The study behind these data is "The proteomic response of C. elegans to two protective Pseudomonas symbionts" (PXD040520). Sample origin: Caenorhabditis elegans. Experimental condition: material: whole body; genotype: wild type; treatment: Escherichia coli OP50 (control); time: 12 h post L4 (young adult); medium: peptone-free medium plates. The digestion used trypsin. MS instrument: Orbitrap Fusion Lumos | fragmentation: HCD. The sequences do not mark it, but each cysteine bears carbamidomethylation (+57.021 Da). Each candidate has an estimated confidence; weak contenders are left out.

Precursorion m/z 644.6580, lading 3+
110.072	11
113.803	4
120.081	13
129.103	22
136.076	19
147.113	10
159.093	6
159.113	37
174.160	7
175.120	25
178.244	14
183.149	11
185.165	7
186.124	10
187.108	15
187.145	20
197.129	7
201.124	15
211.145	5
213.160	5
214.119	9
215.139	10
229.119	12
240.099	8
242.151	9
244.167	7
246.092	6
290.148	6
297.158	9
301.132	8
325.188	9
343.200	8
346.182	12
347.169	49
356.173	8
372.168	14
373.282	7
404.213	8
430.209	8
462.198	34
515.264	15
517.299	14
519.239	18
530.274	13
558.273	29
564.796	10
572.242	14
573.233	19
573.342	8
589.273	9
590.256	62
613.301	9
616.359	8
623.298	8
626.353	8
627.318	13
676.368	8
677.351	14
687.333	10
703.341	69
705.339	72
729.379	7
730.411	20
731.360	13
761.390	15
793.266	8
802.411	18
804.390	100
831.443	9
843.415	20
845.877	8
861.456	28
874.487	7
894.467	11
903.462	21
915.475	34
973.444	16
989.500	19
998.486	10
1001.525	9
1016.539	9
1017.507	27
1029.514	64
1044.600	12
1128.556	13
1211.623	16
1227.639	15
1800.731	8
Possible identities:
  SVYAHFPINVTLQDGN[+0.9840]R 98%
Modified residues: deamidation on N16
Elemental formula: C86H130N24O27
Monoisotopic mass: 1930.9537 Da
Error: -0.8 ppm
Intensity explained: 65%
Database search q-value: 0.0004
Source protein: Large ribosomal subunit protein uL6 (rpl-9, Q95Y90)
Position in protein: 92-108
Order taken from the database: S1-V2, Y3-H5, P7-I8
Interpreted peaks: 175.120 is y1+ +R | 290.148 is y2+ +N[+0.9840] | 347.169 is y3+ +G | 462.198 is y4+ +D | 590.256 is y5+ +Q | 703.341 is y6+ +L | 804.390 is y7+ +T | 903.462 is y8+ +V | 1017.507 is y9+ +N | 1227.639 is y11+ +PI | 187.108 is b2+ +SV | 558.273 is b5+ +YAH | 705.339 is b6+ +F | 915.475 is b8+ +PI | 1029.514 is b9+ +N | 515.264 is b9++ | 564.796 is b10++ +V | 572.242 is y5-H2O+ | 573.233 is y5-NH3+ | 687.333 is b6-H2O+ | 1211.623 is b11-H2O+ | 159.113 is a2+ | 530.274 is a5+ | 1001.525 is a9+ | 183.149 is int PI-CO | 186.124 is int NV-CO | 187.145 is int TL-CO | 197.129 is int TL-H2O | 201.124 is int VT | 211.145 is int PI | 214.119 is int NV | 215.139 is int TL | 242.151 is int LQ | 325.188 is int PIN | 343.200 is int TLQ | 356.173 is int AHF | 372.168 is int YAH | 519.239 is int YAHF | 110.072 is H immonium | 120.081 is F immonium | 136.076 is Y immonium